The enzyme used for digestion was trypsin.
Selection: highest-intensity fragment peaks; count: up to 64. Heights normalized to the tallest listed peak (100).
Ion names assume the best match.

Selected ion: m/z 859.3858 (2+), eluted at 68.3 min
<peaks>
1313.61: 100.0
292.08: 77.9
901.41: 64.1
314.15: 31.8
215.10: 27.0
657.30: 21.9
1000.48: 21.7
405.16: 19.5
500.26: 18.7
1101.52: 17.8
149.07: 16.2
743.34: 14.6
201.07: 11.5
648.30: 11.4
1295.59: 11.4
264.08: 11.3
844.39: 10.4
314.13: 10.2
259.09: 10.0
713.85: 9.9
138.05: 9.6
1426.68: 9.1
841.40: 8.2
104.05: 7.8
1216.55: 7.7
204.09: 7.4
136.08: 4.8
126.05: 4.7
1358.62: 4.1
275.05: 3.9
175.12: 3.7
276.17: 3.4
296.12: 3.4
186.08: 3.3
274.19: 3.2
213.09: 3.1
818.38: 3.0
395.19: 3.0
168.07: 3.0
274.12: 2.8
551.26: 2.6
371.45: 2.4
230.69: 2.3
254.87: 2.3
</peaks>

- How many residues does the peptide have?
  A total of 16 residues.

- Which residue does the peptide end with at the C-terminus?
  Arginine, R.

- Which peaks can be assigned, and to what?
  1313.61 is y13+; 292.08 is b2+; 901.41 is y9+; 657.30 is y13++; 1000.48 is y10+; 405.16 is b3+; 500.26 is y4+; 1101.52 is y11+; 743.34 is y7+; 648.30 is y13-H2O++; 1295.59 is y13-H2O+; 264.08 is a2+; 844.39 is y8+; 314.13 is PDT internal; 713.85 is y14++; 1426.68 is y14+; 104.05 is imm. M; 1216.55 is y12+; 175.12 is y1+; 276.17 is y2+; 296.12 is PDT-H2O internal; 213.09 is PD internal; 274.12 is C[Carbamidomethyl]L internal; 551.26 is y11++

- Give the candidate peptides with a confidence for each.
  1. MC[Carbamidomethyl]LPDTVGTGADSHTR (99%)

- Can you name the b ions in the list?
  b2 and b3.